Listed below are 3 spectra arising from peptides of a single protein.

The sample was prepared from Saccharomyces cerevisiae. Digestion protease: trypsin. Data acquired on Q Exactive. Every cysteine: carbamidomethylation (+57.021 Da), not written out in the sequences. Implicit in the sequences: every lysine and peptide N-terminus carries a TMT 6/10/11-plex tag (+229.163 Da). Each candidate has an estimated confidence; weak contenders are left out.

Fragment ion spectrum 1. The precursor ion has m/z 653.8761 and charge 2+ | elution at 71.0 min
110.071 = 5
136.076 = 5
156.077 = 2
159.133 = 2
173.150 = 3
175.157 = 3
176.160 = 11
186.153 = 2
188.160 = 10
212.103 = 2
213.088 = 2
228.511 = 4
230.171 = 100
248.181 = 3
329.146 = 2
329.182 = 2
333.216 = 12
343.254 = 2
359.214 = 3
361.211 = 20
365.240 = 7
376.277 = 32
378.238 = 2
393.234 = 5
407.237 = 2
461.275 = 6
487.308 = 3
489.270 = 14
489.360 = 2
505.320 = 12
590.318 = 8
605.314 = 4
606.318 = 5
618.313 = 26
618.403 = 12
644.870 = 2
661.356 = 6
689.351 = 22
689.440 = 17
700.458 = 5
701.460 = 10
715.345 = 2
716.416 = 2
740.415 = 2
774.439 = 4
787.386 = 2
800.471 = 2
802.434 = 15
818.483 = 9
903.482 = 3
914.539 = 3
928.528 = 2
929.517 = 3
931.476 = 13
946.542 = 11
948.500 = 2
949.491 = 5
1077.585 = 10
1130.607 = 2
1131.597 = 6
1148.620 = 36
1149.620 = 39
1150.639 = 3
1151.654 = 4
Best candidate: MQEALEK (99%)
Identified fragments: cleaved tag 230.171 | y1 376.277 | b3 618.313 | b4 689.351 | b1 361.211 | y4 689.440 | b5 802.434 | b2 489.270 | b6 931.476 | y3 618.403 | y2 505.320 | a1 333.216 | y6 946.542 | y5 818.483 | a3 590.318 | a4 661.356 | a2 461.275 | a5 774.439 | a6 903.482 | y6-NH3 929.517 | y2-H2O 487.308 | internal QEA 329.146 | y5-H2O 800.471 | y6-H2O 928.528 | precursor-H2O^2 644.870

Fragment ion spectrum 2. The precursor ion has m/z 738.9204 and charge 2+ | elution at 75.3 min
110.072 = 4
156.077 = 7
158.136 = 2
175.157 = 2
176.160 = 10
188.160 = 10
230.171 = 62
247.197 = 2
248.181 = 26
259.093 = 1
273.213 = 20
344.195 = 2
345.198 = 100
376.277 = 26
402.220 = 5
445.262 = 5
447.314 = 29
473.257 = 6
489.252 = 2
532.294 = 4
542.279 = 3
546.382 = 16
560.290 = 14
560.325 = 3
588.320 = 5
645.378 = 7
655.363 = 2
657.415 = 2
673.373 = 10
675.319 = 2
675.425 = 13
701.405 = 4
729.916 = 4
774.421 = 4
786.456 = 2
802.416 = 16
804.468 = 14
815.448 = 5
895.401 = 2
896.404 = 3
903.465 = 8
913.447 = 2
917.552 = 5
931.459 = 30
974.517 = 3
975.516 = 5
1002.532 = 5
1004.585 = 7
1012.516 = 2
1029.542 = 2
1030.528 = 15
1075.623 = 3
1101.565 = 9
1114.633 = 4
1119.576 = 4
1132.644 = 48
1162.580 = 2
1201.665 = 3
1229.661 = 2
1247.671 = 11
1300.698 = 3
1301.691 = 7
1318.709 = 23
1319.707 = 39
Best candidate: N(deam)GASIEEVAK (99%)
Identified fragments: b1 345.198 | cleaved tag 230.171 | y9 1132.644 | b7 931.459 | y2 447.314 | y1 376.277 | b6 802.416 | y3 546.382 | b8 1030.528 | y5 804.468 | b4 560.290 | y4 675.425 | b5 673.373 | b9 1101.565 | a7 903.465 | a5 645.378 | y7 1004.585 | b3 473.257 | a3 445.262 | y6 917.552 | a8 1002.532 | b2 402.220 | precursor-H2O^2 729.916 | a4 532.294 | a6 774.421 | y9-H2O 1114.633 | b4-H2O 542.279 | y8 1075.623 | y4-H2O 657.415 | y5-H2O 786.456 | b5-H2O 655.363 | b8-H2O 1012.516 | b7-H2O 913.447 | internal EE 259.093

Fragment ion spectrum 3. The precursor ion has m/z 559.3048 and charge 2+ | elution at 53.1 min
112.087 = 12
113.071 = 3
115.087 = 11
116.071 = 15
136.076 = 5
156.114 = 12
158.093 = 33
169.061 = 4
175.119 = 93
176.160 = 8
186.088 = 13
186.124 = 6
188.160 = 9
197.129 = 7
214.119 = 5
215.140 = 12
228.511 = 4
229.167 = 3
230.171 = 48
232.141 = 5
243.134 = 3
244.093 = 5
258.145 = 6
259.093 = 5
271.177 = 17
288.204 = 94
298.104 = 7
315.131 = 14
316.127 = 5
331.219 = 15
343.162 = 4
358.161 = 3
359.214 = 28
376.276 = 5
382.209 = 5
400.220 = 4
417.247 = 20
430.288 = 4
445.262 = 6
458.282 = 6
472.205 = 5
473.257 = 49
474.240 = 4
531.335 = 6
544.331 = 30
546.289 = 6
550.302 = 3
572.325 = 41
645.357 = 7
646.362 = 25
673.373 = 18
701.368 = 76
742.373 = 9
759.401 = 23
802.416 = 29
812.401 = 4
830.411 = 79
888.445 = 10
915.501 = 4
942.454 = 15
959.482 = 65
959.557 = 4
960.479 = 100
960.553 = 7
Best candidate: ENVEELR (99%)
Identified fragments: y2 288.204 | y1 175.119 | b5 830.411 | b4 701.368 | b2 473.257 | cleaved tag 230.171 | b3 572.325 | y1-NH3 158.093 | a3 544.331 | a5 802.416 | b1 359.214 | y6 759.401 | y3 417.247 | a4 673.373 | y2-NH3 271.177 | a1 331.219 | internal EL-CO 215.140 | imm R-NH3 112.087 | y6-NH3 742.373 | y5 645.357 | a2 445.262 | internal NV-CO 186.124 | y4 546.289 | internal NV 214.119 | internal NVEE 472.205 | internal EE 259.093 | internal NVE 343.162 | b5-H2O 812.401 | y3-NH3 400.220 | internal VEE 358.161 | precursor-H2O^2 550.302 | internal EL 243.134

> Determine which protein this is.
Glycogen phosphorylase (GPH1, P06738).

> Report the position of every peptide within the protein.
MQEALEK (431-437), NGASIEEVAK (658-667), ENVEELR (787-793).

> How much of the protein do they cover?
3% (24 of 902 residues).